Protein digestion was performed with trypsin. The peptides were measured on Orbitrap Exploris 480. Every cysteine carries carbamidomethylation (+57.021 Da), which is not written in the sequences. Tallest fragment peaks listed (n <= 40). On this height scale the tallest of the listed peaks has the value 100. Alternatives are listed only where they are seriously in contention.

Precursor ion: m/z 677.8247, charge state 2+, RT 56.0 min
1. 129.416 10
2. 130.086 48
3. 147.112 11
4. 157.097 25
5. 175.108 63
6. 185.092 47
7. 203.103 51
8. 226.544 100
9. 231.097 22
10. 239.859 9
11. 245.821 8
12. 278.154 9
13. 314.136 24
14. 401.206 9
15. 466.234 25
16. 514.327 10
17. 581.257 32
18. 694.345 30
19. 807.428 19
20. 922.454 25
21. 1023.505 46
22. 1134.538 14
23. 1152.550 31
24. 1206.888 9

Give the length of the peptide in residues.
12 amino acid residues.

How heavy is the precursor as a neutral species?
The m/z less the proton mass (1.00728), all multiplied by 2, is 1353.635 Da.

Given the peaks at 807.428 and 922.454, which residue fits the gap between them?
Observed difference: 115.026. Matching residue: aspartate (D). Residue mass: 115.027.

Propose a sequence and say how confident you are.
TTETDLIDSTMK - firm

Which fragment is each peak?
- y1-NH3, 130.086
- y1, 147.112
- a2, 175.108
- b2-H2O, 185.092
- b2, 203.103
- internal TE, 231.097
- y2, 278.154
- b3-H2O, 314.136
- y4, 466.234
- y5, 581.257
- y6, 694.345
- y7, 807.428
- y8, 922.454
- y9, 1023.505
- y10-H2O, 1134.538
- y10, 1152.550

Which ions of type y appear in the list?
y1, y2, y4, y5, y6, y7, y8, y9 and y10.